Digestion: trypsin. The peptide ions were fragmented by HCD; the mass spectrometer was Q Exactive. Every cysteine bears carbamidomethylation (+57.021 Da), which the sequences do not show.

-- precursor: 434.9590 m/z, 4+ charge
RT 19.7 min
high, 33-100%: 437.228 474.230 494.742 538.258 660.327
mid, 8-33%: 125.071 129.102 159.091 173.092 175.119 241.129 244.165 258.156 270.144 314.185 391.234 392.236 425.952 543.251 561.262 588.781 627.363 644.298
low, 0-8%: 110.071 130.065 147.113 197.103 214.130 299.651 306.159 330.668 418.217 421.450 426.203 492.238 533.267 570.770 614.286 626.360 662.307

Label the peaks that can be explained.
159.091 imm. W
175.119 y1+
214.130 internal GR
241.129 b2-NH3+
258.156 b2+
306.159 y2+
330.668 y5++
437.228 y7++
474.230 b4+
492.238 y3+
494.742 y8++
533.267 a5+
538.258 y9++
543.251 b5-H2O+
561.262 b5+
588.781 y10++
614.286 b12-H2O++
644.298 b6-H2O+
660.327 y5+
662.307 b6+

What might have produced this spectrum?
1. TRTDSTSDGRPAWMR (99%)

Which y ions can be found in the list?
y1, y2, y3, y5, y7, y8, y9 and y10.

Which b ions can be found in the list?
b2, b4, b5 and b6.

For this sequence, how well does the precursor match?
Theoretical m/z = 434.9588, thus error = +0.5 ppm.